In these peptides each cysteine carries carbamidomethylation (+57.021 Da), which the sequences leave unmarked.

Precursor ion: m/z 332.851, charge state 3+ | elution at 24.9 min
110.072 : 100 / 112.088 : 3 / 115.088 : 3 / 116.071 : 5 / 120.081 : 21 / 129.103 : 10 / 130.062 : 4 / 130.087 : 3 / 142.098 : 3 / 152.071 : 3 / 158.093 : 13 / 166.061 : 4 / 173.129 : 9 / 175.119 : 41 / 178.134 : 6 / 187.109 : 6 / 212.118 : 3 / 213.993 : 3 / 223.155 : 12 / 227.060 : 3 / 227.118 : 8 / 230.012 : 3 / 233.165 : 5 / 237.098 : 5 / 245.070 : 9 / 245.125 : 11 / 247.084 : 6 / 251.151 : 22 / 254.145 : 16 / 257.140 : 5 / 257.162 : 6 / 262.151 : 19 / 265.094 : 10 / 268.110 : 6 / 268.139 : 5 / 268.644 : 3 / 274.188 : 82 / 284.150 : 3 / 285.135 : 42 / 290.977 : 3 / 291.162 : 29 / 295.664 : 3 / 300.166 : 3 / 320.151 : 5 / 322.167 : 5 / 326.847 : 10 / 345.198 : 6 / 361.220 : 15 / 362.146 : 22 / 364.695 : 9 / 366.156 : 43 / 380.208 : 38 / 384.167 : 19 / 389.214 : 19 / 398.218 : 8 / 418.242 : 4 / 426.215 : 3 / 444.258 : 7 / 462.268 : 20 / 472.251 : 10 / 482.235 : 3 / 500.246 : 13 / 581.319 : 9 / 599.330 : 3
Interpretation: HLFHTVSR (secure)
Matched intensity: 54% | Bonds covered: 6 of 7
What each peak is: 110.072 (immonium H), 112.088 (immonium R-NH3), 120.081 (immonium F), 158.093 (y1-NH3), 175.119 (y1), 187.109 (VS internal), 223.155 (a2), 245.125 (y2-NH3), 251.151 (b2), 257.140 (FH-CO internal), 262.151 (y2), 285.135 (FH internal), 291.162 (y5-H2O²⁺), 300.166 (y5²⁺), 326.847 (precursor-H2O³⁺), 361.220 (y3), 364.695 (y6-H2O²⁺), 380.208 (b3-H2O), 398.218 (b3), 444.258 (y4-H2O), 462.268 (y4), 581.319 (y5-H2O), 599.330 (y5)

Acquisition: Sampled organism(s): Homo sapiens. Fragmentation was done with HCD.